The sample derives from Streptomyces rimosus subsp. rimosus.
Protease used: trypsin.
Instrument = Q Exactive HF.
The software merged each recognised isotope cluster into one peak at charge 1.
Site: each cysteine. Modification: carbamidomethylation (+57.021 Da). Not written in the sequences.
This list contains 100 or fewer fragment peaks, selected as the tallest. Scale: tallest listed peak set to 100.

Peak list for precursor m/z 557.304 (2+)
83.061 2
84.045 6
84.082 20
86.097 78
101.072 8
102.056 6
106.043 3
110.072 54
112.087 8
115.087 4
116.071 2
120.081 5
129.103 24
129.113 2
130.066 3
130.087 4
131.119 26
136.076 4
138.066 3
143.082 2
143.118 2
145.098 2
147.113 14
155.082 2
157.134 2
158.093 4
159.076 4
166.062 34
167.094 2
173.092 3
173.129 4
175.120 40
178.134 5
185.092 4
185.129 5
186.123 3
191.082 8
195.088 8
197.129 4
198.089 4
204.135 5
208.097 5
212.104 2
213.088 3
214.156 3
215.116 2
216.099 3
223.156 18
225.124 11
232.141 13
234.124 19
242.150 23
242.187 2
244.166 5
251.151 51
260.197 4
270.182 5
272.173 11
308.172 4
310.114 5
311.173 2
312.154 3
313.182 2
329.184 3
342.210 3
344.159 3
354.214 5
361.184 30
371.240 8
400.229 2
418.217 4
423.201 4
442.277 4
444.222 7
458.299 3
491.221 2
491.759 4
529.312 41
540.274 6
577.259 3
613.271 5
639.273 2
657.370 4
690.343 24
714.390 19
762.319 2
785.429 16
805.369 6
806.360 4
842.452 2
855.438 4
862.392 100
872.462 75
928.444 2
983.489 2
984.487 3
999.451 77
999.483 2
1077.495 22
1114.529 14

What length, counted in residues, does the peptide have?
Residue count: 11.

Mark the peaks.
m/z 84.045: immonium Q-NH3
m/z 86.097: immonium L/I
m/z 101.072: immonium Q
m/z 112.087: immonium R-NH3
m/z 129.113: immonium R
m/z 158.093: y1-NH3
m/z 175.120: y1
m/z 198.089: internal-SAG-H2O
m/z 214.156: a2
m/z 216.099: internal-SAG
m/z 225.124: b2-NH3
m/z 242.150: b2
m/z 311.173: b3-H2O
m/z 312.154: b3-NH3
m/z 329.184: b3
m/z 344.159: internal-QSAG
m/z 354.214: y3-NH3
m/z 371.240: y3
m/z 491.759: y10-H2O²⁺
m/z 529.312: y5
m/z 657.370: y6
m/z 714.390: y7
m/z 785.429: y8
m/z 855.438: y9-NH3
m/z 872.462: y9
m/z 983.489: y10-NH3

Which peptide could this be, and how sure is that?
LQSAGQGTPVR
ID confidence: 0.99

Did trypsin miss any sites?
None.

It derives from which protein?
Secreted protein (SRIMR7_04280, A0ABY3YVA6), residues 279 to 289.